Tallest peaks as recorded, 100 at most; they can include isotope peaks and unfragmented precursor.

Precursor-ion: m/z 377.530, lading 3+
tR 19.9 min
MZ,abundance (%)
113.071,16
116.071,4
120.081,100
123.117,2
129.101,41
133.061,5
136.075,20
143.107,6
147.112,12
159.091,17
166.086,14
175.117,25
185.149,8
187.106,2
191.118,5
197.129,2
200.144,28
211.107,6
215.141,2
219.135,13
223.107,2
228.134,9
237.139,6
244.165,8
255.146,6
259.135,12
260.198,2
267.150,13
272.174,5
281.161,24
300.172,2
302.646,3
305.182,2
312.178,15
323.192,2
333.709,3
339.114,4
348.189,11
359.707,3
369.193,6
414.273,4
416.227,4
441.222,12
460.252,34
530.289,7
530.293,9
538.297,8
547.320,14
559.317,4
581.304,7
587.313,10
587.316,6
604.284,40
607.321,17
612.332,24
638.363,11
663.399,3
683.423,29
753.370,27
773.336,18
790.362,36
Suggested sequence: LNIWYEHR
Reliability: 99%
Molecular formula: C53H75N15O13
Bonds covered: 6 of 7
Order taken from the database: L1-N2
Fragment annotation: y1+ (175.117), y2+ (312.178), y3+ (441.222), y4+ (604.284), y4++ (302.646), y5+ (790.362), b2+ (228.134), y5-NH3+ (773.336), b2-NH3+ (211.107), immonium Y (136.075), immonium W (159.091)

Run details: The peptides come from proteins digested with trypsin.